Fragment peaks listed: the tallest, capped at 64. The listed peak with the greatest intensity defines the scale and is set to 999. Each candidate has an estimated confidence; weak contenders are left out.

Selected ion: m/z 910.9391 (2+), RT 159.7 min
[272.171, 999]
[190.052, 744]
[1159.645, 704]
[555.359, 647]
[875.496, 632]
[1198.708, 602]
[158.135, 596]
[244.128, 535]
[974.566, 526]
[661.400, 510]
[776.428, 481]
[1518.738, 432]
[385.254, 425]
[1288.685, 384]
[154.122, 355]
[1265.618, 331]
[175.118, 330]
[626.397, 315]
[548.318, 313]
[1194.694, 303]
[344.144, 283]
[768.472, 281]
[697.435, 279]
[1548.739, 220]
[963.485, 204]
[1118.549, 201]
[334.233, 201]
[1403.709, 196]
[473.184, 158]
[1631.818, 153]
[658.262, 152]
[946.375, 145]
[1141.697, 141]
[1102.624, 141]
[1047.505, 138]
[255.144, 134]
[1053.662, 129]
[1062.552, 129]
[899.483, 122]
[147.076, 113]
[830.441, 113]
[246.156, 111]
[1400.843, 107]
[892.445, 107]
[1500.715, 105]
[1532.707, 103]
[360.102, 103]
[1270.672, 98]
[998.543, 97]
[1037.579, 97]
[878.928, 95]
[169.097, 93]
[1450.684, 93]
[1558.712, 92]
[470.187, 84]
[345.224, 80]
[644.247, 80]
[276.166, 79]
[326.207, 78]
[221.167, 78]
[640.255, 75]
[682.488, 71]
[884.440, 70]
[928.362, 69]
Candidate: (+43.01)-M(+15.99)INDEGQVVDLYIPR
How sure: 0.60
Marked peaks:
- 175.118: y(1)
- 255.144: y(2)-NH3
- 272.171: y(2)
- 385.254: y(3)
- 548.318: y(4)
- 661.400: y(5)
- 776.428: y(6)
- 875.496: y(7)
- 974.566: y(8)
- 1102.624: y(9)
- 1159.645: y(10)
- 1270.672: y(11)-H2O
- 1288.685: y(11)
- 1403.709: y(12)

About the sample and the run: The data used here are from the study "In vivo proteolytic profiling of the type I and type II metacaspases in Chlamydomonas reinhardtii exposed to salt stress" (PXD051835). The material is from Chlamydomonas reinhardtii. The study maps in vivo protease substrates of the two metacaspases (type I and type II) of the green alga Chlamydomonas reinhardtii under standard conditions and salt stress. Wild type and each metacaspase mutant were differentially labelled at protein N-termini, mixed 1:1, and N-terminal peptides enriched, giving four mixed samples (two mutants by two conditions). The sample was digested using trypsin. These spectra were measured on Q Exactive HF.